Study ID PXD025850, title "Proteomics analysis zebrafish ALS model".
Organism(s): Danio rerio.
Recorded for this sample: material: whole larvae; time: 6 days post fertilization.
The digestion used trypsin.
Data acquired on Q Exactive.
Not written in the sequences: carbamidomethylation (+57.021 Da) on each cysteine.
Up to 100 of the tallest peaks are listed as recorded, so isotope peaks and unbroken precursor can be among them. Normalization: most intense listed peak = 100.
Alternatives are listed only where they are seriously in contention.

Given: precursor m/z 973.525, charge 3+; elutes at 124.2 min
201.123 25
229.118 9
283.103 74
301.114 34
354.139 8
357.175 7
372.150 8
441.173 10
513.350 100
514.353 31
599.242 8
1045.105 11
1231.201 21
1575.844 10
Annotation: 201.123: internal LD-CO, 229.118: internal LD, 283.103: b3-H2O, 301.114: b3, 354.139: b4-H2O, 372.150: b4, 441.173: b5-H2O, 513.350: y4, 514.353: y4 M+1, 599.242: b7-H2O
Candidate sequences:
- EGNASGTTLLDALDAILPPSRPTDKPLR [weak, 60%]